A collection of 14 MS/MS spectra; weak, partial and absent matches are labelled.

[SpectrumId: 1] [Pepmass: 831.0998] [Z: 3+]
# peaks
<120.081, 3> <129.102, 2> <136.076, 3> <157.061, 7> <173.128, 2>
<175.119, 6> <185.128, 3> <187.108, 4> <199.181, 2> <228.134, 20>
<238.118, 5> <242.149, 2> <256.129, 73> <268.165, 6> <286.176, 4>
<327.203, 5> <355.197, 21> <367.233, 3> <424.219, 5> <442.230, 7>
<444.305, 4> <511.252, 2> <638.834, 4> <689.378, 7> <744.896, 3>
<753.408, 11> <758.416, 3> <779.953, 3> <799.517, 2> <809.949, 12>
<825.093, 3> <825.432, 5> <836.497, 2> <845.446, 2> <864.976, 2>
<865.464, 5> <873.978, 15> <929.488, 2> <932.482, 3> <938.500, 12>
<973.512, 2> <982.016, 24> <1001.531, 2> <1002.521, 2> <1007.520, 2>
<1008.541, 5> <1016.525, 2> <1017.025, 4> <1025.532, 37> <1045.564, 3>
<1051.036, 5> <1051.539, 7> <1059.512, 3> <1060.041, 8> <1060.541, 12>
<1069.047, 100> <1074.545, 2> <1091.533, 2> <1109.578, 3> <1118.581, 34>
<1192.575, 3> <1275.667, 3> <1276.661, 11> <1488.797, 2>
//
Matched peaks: y1 at 175.119; y3 at 444.305; y6 at 799.517; y11^2 at 689.378; y12^2 at 753.408; y13^2 at 809.949; y14^2 at 873.978; y15^2 at 938.500; y16^2 at 982.016; y17^2 at 1025.532; y18^2 at 1069.047; y19^2 at 1118.581; b1 at 157.061; b2 at 256.129; b3 at 355.197; b4 at 442.230; y12-NH3^2 at 744.896; y14-H2O^2 at 864.976; y14-NH3^2 at 865.464; y15-H2O^2 at 929.488; y17-H2O^2 at 1016.525; y17-NH3^2 at 1017.025; y18-H2O^2 at 1060.041; y18-NH3^2 at 1060.541; y19-H2O^2 at 1109.578; b2-H2O at 238.118; b4-H2O at 424.219; b5-H2O at 511.252; a2 at 228.134; a3 at 327.203; p-H2O^3 at 825.093; internal VS at 187.108; internal QL at 242.149; internal VVS-H2O at 268.165; internal VVS at 286.176; Imm-Y at 136.076; p-H2O^3 iso1 at 825.432
Shortlist:
* (fo)-QVVSSSEQLQSYQAEIIELRR (probable)
Mods: formylation on the N-terminus
Molecular formula: C106H175N31O38
Backbone bonds with an ion: 13 of 20

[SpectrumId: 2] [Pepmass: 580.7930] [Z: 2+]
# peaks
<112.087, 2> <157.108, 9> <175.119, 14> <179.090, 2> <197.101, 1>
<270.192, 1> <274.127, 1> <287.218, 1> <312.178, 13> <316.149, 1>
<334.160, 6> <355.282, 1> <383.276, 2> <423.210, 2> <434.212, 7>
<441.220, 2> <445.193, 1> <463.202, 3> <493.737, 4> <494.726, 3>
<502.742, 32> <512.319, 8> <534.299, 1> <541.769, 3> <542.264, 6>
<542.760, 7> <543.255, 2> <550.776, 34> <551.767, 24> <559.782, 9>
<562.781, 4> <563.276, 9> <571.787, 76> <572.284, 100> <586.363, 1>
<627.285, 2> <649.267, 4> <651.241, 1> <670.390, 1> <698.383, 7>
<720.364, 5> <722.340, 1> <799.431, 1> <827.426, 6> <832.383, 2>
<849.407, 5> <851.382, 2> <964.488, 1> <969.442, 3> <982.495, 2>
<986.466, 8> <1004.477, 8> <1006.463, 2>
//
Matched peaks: y1 at 175.119; y2 at 312.178; y3 at 463.202; y5 at 649.267; y8 at 1004.477; y8^2 at 502.742; b2 at 270.192; b3 at 383.276; b4 at 512.319; b6 at 698.383; b7 at 849.407; b8 at 986.466; b8^2 at 493.737; y1-H2O at 157.108; y3-H2O at 445.193; b7-NH3 at 832.383; b8-NH3 at 969.442; a3 at 355.282; a6 at 670.390; p-H2O^2 at 571.787; p-NH3^2 at 572.284; Imm-R-NH3 at 112.087
Shortlist:
* RLLEGEEHR plus a sodium ion in place of a proton (+21.982 Da), site not determined (probable)

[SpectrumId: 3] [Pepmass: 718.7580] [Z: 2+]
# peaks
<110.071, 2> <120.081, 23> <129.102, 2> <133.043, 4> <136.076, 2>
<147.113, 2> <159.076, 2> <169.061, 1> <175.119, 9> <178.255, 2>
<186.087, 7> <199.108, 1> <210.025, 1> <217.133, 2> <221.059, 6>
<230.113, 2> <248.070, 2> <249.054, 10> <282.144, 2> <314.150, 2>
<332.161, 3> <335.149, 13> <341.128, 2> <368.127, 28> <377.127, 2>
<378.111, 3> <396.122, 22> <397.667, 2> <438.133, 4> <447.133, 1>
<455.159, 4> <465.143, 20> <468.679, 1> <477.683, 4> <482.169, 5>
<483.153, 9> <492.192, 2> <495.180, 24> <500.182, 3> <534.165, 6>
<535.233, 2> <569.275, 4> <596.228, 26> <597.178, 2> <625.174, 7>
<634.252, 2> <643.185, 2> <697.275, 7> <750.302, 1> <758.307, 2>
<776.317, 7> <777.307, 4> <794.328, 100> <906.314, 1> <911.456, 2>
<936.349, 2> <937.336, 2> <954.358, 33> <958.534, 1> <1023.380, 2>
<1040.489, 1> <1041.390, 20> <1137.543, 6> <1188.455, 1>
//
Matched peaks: y1 at 175.119; y2 at 335.149; y3 at 495.180; y4 at 596.228; y5 at 697.275; y6 at 794.328; y6^2 at 397.667; y7 at 954.358; y7^2 at 477.683; y8 at 1041.390; y9 at 1188.455; b2 at 249.054; b3 at 396.122; b4 at 483.153; b5 at 643.185; y6-H2O at 776.317; y6-NH3 at 777.307; y7-H2O at 936.349; y7-NH3 at 937.336; y7-H2O^2 at 468.679; y8-H2O at 1023.380; y10-H2O^2 at 634.252; b3-H2O at 378.111; b4-H2O at 465.143; b5-H2O at 625.174; a2 at 221.059; a3 at 368.127; a4 at 455.159; internal PT at 199.108; internal SC(cam) at 248.070; internal PFS-H2O at 314.150; internal PFS at 332.161; internal PFSC(cam) at 492.192; Imm-F at 120.081; Imm-C(cam) at 133.043
Shortlist:
* C(triox)PFSC(cam)PTTC(cam)C(cam)R (probable)
Mods: trioxidation on C1, carbamidomethylation on C5, carbamidomethylation on C9 and carbamidomethylation on C10
Molecular formula: C54H85N17O21S4
Backbone bonds with an ion: 9 of 10

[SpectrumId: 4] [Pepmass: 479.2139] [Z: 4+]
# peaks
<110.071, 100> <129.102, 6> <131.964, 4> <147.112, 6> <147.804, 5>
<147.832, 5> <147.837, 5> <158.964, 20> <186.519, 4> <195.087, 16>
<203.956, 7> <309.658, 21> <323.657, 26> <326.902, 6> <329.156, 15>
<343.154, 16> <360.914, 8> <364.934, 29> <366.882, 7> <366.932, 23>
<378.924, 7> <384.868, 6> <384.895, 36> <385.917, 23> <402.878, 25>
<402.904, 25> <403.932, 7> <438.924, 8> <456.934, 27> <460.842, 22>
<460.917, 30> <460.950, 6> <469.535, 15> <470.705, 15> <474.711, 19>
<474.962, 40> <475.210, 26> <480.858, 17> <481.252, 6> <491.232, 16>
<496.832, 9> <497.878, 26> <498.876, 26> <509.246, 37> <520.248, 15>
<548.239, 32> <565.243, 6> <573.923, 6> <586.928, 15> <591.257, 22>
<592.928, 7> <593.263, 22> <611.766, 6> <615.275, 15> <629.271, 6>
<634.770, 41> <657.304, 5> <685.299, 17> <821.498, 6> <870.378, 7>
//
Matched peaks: y6 at 548.239; y7 at 685.299; y7^2 at 343.154; y9 at 870.378; y12^2 at 591.257; y13^2 at 634.770; y18^3 at 573.923; y19^3 at 592.928; b2 at 195.087; b6 at 509.246; b7^2 at 323.657; b13^2 at 615.275; b15^3 at 475.210; y3-H2O at 329.156; b6-H2O at 491.232; a6 at 481.252; p-H2O^4 at 474.711; p-NH3^4 at 474.962; Imm-H at 110.071
Shortlist:
* HGSGLGHSSSHGQHGSGS(fo)GR (unlikely)
* HGSGLGHSSSHGQHGS(fo)GSGR (unlikely)
Localization is not certain.

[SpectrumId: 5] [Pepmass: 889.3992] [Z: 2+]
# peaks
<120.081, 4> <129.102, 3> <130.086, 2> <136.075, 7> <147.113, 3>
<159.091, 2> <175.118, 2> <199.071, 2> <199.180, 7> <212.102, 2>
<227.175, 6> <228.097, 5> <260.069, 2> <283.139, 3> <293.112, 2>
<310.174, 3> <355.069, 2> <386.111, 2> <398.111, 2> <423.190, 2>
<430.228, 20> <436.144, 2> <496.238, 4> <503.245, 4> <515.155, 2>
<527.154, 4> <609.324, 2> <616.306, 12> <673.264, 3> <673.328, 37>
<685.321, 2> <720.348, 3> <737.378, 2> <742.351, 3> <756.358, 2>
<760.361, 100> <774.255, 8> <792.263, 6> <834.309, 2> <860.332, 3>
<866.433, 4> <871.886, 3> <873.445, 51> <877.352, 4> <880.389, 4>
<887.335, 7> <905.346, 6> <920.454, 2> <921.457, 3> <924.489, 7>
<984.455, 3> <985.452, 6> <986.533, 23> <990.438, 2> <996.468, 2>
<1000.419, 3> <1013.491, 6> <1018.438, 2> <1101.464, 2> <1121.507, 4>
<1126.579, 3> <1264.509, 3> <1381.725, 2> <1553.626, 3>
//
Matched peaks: y1 at 147.113; y3 at 423.190; y5 at 685.321; y6 at 756.358; y8 at 984.455; b2 at 227.175; y1-H2O at 129.102; y1-NH3 at 130.086; y8-CH4SO at 920.454; a2 at 199.180; p-H2O^2 at 880.389; Imm-Y at 136.075
Shortlist:
* LLYEC(cam)N(deam)PMAYVM(ox)EK (unlikely)
* LLYEC(cam)NPMAYVM(ox)EK with an M+1 precursor (unlikely)
The 1 Da shift has two readings: isotope or deamidation.

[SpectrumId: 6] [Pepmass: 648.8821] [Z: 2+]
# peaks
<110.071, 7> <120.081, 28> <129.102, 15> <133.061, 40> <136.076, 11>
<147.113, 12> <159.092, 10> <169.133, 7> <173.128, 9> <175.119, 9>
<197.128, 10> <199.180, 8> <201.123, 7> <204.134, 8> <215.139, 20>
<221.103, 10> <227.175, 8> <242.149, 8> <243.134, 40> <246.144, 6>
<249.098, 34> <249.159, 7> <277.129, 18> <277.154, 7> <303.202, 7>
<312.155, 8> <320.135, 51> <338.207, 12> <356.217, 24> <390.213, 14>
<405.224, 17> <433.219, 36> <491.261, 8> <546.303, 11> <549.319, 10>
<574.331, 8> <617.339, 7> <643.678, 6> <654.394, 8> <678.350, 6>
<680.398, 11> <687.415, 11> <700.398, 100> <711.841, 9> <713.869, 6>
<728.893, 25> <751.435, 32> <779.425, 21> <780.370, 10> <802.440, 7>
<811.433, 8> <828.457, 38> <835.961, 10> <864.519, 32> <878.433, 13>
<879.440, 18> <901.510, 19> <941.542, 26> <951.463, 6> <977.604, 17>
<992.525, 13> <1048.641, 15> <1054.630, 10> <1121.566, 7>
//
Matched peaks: y1 at 175.119; y6 at 700.398; y7 at 828.457; y8 at 941.542; y9 at 1054.630; b2 at 243.134; b3 at 356.217; y7-NH3 at 811.433; b3-H2O at 338.207; a2 at 215.139
Shortlist:
* ELLLQPVTIS(fo)R (possible)
* ELLLQPVT(fo)ISR (unlikely)
Localization is not certain.

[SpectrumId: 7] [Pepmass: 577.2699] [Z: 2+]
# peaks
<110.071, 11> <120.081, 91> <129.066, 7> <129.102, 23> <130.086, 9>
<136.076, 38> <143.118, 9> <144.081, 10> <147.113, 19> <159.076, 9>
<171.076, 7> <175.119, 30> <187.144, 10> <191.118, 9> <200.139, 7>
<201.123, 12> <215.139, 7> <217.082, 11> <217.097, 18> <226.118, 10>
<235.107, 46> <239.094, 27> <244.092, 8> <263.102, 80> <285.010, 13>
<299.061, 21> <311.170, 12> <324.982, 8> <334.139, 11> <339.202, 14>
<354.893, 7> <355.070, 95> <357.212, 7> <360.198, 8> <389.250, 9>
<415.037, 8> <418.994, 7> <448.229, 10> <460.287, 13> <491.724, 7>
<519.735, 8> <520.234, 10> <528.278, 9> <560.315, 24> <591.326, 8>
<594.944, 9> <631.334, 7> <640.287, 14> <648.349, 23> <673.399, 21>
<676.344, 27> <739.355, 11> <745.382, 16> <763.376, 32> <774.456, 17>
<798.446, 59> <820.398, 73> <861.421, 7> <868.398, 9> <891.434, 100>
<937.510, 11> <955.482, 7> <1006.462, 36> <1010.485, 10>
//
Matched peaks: y1 at 175.119; y3 at 389.250; y4 at 460.287; y5 at 591.326; y6 at 648.349; y7 at 763.376; y8 at 820.398; y9 at 891.434; y10 at 1006.462; b2 at 263.102; b3 at 334.139; a2 at 235.107; internal AG at 129.066; internal TI-CO at 187.144; internal TI at 215.139; internal DAG at 244.092; Imm-F at 120.081
Shortlist:
* FDAGS(fo)GMATIR (probable)
Mods: formylation on S5
Molecular formula: C48H76N14O17S
Backbone bonds with an ion: 9 of 10

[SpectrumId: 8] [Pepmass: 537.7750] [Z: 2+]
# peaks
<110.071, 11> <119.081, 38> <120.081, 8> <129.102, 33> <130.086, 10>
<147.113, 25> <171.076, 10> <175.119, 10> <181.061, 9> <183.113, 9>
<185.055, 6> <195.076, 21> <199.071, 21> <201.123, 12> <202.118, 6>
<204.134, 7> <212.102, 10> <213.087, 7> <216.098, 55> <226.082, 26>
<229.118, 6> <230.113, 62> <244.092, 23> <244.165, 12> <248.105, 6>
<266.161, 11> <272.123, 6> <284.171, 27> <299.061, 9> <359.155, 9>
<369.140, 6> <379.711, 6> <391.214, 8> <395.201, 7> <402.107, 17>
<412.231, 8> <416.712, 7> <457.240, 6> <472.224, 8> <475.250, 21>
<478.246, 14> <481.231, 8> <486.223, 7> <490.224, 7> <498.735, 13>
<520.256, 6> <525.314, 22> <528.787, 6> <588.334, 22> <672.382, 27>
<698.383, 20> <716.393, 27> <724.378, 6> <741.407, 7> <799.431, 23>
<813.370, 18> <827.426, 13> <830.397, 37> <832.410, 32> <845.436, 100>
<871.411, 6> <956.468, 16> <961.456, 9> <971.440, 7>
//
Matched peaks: y1 at 147.113; y4 at 475.250; y5 at 588.334; y6 at 716.393; y7 at 845.436; b2 at 230.113; b3 at 359.155; y1-H2O at 129.102; y1-NH3 at 130.086; y4-H2O at 457.240; y6-H2O at 698.383; y7-H2O at 827.426; y8-NH3 at 956.468; y8-H2O^2 at 478.246; b2-H2O at 212.102; b2-NH3 at 213.087; a2 at 202.118; internal EQIS(fo) at 486.223
Shortlist:
* TQEQIS(fo)NVK (probable)
Mods: formylation on S6
Molecular formula: C44H75N13O18
Backbone bonds with an ion: 5 of 8

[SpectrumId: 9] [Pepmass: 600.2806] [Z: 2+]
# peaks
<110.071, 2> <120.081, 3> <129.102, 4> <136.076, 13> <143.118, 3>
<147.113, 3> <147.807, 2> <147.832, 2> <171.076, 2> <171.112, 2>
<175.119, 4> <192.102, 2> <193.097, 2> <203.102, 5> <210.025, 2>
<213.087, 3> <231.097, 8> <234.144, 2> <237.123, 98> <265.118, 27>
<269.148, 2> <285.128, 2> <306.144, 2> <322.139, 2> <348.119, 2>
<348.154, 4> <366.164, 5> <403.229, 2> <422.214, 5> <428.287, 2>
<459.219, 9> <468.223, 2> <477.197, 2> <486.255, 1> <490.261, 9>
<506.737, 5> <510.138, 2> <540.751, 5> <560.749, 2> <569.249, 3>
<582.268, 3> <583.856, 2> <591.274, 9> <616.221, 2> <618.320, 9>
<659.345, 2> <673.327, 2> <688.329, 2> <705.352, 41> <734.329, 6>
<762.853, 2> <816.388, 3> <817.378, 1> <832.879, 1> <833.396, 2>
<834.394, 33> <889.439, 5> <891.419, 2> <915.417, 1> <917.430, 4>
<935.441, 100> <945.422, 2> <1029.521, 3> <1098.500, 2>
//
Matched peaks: y1 at 175.119; y3 at 403.229; y4 at 490.261; y5 at 618.320; y6 at 705.352; y7 at 834.394; y8 at 935.441; y8^2 at 468.223; y9 at 1098.500; b2 at 265.118; b3 at 366.164; y6-NH3 at 688.329; y7-H2O at 816.388; y8-H2O at 917.430; y8-H2O^2 at 459.219; y9-H2O^2 at 540.751; b3-H2O at 348.154; b4-H2O at 477.197; a2 at 237.123; p-H2O^2 at 591.274; internal TE-CO at 203.102; internal TE-H2O at 213.087; internal TE at 231.097; Imm-Y at 136.076
Shortlist:
* TYTESQSS(fo)LR (probable)
Mods: formylation on S8
Molecular formula: C49H78N14O21
Backbone bonds with an ion: 8 of 9

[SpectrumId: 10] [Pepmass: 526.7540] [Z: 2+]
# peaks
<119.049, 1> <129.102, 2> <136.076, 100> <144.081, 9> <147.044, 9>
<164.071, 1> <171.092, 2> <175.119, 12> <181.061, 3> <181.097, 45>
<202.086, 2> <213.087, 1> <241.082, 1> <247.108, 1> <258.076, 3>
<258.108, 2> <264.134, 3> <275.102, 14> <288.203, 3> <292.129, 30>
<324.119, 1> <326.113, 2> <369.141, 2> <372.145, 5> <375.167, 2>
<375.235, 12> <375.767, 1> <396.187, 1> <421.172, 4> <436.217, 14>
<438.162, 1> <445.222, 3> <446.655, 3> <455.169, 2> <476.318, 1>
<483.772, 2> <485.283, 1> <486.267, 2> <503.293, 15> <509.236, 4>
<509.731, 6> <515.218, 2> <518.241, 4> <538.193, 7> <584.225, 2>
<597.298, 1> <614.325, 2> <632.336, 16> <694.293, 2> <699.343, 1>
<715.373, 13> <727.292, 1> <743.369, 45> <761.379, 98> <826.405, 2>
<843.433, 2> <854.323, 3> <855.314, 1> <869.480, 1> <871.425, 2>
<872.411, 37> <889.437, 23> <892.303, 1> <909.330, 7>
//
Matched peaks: y1 at 175.119; y2 at 288.203; y3 at 375.235; y4 at 503.293; y5 at 632.336; y6 at 761.379; y7 at 889.437; y7^2 at 445.222; b2 at 292.129; b3 at 421.172; y4-H2O at 485.283; y4-NH3 at 486.267; y5-H2O at 614.325; y6-H2O at 743.369; y7-H2O at 871.425; y7-NH3 at 872.411; y7-H2O^2 at 436.217; b2-NH3 at 275.102; a2 at 264.134; p-NH3^2 at 518.241; internal QT(fo) at 258.108; Imm-Y at 136.076
Shortlist:
* YQT(fo)EQSLR (probable)
Mods: formylation on T3
Molecular formula: C44H69N13O17
Backbone bonds with an ion: 7 of 7

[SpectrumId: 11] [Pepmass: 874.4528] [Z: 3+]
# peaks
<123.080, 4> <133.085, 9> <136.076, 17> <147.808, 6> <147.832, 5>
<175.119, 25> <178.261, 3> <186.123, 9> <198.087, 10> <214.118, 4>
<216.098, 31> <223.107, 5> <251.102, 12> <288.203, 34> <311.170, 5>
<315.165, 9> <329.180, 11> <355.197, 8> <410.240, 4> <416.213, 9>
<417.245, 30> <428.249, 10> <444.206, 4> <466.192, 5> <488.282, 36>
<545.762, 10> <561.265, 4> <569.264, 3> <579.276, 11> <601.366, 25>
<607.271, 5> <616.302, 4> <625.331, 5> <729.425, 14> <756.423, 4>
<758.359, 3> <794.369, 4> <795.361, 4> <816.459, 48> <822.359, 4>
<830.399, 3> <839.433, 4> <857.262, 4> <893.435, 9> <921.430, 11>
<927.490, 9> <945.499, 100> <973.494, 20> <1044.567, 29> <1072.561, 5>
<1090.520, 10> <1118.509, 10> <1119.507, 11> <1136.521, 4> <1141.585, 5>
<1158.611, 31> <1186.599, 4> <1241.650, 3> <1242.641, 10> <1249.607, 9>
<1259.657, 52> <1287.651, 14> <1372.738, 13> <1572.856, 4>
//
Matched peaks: y1 at 175.119; y2 at 288.203; y3 at 417.245; y4 at 488.282; y5 at 601.366; y6 at 729.425; y7 at 816.459; y8 at 945.499; y9 at 1044.567; y10 at 1158.611; y11 at 1259.657; y12 at 1372.738; y14 at 1572.856; b2 at 251.102; b4 at 466.192; b5 at 579.276; b7 at 822.359; b8 at 921.430; b10 at 1136.521; b11 at 1249.607; y8-H2O at 927.490; y10-NH3 at 1141.585; y11-H2O at 1241.650; y11-NH3 at 1242.641; b5-H2O at 561.265; b10-H2O at 1118.509; a2 at 223.107; a7 at 794.369; a8 at 893.435; internal NV-CO at 186.123; internal SQ-H2O at 198.087; internal NV at 214.118; internal SQ at 216.098; internal SQL-H2O at 311.170; internal VQS at 315.165; internal SQL at 329.180; internal SSQL at 416.213; internal VQSL at 428.249; internal SQLS(fo) at 444.206; Imm-Y at 136.076; b10-H2O iso1 at 1119.507
Shortlist:
* YSSQLS(fo)QVQSLITNVESQLAEIR (possible)
* YSSQLSQVQS(fo)LITNVESQLAEIR (unlikely)
Localization is not certain.

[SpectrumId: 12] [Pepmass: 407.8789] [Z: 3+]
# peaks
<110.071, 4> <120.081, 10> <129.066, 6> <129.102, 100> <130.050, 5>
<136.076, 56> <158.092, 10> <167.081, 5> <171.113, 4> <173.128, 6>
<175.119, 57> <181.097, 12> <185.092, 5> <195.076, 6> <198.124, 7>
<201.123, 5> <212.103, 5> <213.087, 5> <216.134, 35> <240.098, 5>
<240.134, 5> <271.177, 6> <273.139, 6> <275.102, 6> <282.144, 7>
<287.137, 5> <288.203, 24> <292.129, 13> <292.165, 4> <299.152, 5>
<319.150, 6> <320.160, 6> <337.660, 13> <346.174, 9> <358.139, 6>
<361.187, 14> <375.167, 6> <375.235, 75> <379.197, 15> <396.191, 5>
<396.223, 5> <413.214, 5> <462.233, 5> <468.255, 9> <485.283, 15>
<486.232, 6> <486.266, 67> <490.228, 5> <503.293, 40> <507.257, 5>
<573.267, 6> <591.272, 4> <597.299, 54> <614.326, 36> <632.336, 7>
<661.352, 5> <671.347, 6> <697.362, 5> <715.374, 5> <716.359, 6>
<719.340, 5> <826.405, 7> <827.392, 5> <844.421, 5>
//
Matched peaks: y1 at 175.119; y2 at 288.203; y3 at 375.235; y4 at 503.293; y5 at 632.336; y6 at 715.374; b2 at 216.134; b3 at 379.197; b4 at 507.257; b6 at 719.340; y1-NH3 at 158.092; y2-NH3 at 271.177; y4-H2O at 485.283; y4-NH3 at 486.266; y5-H2O at 614.326; y6-H2O at 697.362; y7-NH3 at 826.405; y7-H2O^2 at 413.214; b2-H2O at 198.124; b3-H2O at 361.187; b3-H2O^2 at 181.097; b4-NH3 at 490.228; b5-NH3 at 573.267; b5-NH3^2 at 287.137; internal SL-CO at 173.128; internal T(-h2o)E-CO at 185.092; internal T(-h2o)E-H2O at 195.076; internal SL at 201.123; internal QT(-h2o) at 212.103; internal T(-h2o)E at 213.087; internal YQ at 292.129; internal KY at 292.165; internal YQT(-h2o) at 375.167; Imm-Y at 136.076
Shortlist:
* SKYQT(-h2o)EQSLR (possible)
* SKYQTE(-h2o)QSLR (unlikely)
Localization is not certain.

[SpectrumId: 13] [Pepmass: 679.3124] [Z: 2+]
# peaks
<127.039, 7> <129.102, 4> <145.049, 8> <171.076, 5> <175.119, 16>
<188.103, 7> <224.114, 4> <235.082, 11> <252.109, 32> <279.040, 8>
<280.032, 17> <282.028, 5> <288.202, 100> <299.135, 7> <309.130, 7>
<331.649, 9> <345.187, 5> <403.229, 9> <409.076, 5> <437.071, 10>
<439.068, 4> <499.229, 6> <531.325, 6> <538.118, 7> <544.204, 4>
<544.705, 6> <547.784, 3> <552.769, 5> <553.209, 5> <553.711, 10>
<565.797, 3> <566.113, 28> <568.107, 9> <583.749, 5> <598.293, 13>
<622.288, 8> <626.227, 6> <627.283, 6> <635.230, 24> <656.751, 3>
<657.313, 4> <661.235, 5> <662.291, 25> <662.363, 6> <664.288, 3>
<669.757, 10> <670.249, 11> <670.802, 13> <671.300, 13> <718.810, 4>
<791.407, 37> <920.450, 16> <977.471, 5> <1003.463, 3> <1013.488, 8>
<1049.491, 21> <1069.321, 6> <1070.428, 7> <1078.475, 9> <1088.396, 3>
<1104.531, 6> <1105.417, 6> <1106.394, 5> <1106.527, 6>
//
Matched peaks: y1 at 175.119; y2 at 288.202; y3 at 403.229; y4 at 531.325; y5 at 662.363; y6 at 791.407; y7 at 920.450; y8 at 1049.491; y9^2 at 622.288; b2 at 309.130; b8 at 1070.428; b9-NH3^2 at 583.749; p-NH3^2 at 670.802; p-NH3^2 iso1 at 671.300
Shortlist:
* NH(cam)EEEMKDLR (unlikely)
* NHE(cam)EEMKDLR (unlikely)
* NHEE(cam)EMKDLR (unlikely)
Localization is not certain.

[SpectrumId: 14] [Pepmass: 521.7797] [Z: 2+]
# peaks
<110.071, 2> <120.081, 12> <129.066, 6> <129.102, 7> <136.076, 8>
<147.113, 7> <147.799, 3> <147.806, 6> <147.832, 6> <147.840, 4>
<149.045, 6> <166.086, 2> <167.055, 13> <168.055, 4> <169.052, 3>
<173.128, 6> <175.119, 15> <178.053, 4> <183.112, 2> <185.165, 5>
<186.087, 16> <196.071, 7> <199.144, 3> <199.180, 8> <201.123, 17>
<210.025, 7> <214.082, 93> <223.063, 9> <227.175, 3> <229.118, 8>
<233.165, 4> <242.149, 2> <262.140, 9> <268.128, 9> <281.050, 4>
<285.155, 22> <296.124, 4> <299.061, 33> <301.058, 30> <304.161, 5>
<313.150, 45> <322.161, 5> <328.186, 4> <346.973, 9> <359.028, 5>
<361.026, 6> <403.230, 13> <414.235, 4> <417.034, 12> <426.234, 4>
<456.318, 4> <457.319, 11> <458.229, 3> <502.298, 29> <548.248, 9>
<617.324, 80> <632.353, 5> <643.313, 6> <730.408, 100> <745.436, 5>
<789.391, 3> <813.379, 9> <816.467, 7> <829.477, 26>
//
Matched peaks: y1 at 175.119; y2 at 304.161; y3 at 403.230; y4 at 502.298; y5 at 617.324; y6 at 730.408; y7 at 829.477; b2 at 214.082; b3 at 313.150; b4 at 426.234; b2-H2O at 196.071; b3-NH3 at 296.124; a2 at 186.087; a3 at 285.155; internal VV at 199.144; internal LD-CO at 201.123; internal LD at 229.118; internal VLD at 328.186
Shortlist:
* (fo)-GQVLDVVER (probable)
Mods: formylation on the N-terminus
Molecular formula: C44H75N13O16
Backbone bonds with an ion: 7 of 8

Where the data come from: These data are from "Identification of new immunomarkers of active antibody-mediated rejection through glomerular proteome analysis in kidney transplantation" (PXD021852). Sampled organism(s): Homo sapiens. Peptides were produced with trypsin as the protease. MS instrument: Orbitrap Fusion Lumos.